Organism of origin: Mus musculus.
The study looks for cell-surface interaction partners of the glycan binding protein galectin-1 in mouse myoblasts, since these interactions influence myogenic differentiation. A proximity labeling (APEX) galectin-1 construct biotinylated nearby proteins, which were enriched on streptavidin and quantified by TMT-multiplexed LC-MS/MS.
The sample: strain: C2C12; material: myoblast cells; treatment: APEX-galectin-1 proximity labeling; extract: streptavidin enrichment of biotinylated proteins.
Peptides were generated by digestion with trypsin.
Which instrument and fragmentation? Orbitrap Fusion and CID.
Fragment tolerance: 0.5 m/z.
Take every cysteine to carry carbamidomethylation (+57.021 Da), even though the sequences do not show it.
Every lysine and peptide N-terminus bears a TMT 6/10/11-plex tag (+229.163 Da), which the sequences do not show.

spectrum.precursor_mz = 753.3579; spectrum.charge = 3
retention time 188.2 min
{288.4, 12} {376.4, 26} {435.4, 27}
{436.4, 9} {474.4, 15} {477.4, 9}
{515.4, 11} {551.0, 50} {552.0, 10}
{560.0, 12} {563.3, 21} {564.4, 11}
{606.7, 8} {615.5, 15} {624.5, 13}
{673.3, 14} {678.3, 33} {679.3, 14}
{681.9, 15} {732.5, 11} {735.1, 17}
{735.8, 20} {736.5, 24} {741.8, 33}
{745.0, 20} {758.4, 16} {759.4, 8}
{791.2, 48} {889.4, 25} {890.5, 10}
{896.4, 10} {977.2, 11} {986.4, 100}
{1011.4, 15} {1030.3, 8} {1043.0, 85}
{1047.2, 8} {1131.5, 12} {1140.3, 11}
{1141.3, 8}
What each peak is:
288.4	y2
435.4	y3
563.3	y4
678.3	y5
896.4	y7
1011.4	y8
606.7	y10 2+
758.4	b5
889.4	b6
1047.2	b8
560.0	b9 2+
624.5	b10 2+
681.9	b11 2+
791.2	b13 2+
741.8	y13-H2O 2+
551.0	b9-H2O 2+
615.5	b10-H2O 2+
986.4	y17 2+ or b16 2+
436.4	y3 iso1
679.3	y5 iso1
759.4	b5 iso1
890.5	b6 iso1
Leading candidate: GQN(deam)DLMGTAEDFADQFLR
Confidence: 75%
Could also be: GQ(deam)NDLMGTAEDFADQFLR (confidence 15%)
Precursor neutral mass: 2257.052 Da